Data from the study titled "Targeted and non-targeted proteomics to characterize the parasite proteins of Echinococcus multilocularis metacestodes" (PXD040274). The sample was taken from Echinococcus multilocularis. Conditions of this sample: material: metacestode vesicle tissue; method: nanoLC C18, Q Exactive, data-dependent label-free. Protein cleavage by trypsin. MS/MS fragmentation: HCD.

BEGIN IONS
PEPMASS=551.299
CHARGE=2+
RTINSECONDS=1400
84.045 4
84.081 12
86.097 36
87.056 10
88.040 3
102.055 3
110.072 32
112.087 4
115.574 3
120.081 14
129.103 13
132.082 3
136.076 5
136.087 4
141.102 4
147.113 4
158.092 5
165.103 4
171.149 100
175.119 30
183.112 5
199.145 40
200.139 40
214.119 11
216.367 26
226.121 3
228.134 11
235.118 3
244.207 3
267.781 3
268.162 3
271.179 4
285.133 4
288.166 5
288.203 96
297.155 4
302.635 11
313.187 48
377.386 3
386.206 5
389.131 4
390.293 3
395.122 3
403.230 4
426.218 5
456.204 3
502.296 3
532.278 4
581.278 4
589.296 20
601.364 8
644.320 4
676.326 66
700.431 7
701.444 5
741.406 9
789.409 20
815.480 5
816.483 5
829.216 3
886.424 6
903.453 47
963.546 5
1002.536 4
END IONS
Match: VVNISGEDIR (98%)
Modifications: none
Elemental formula: C46H80N14O17
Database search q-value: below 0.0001
Precursor neutral mass: 1100.583 Da
Order not fixed by the main ion series: none
Peak labels: 175.119 [y1], 288.203 [y2], 403.230 [y3], 532.278 [y4], 589.296 [y5], 676.326 [y6], 789.409 [y7], 903.453 [y8], 199.145 [b2], 313.187 [b3], 158.092 [y1-NH3], 271.179 [y2-NH3], 386.206 [y3-NH3], 886.424 [y8-NH3], 171.149 [a2], 200.139 [internal NI-CO], 214.119 [internal VN], 228.134 [internal NI], 389.131 [internal SGED], 84.045 [immonium E-H2O], 86.097 [immonium L/I], 87.056 [immonium N], 88.040 [immonium D], 102.055 [immonium E], 112.087 [immonium R-NH3]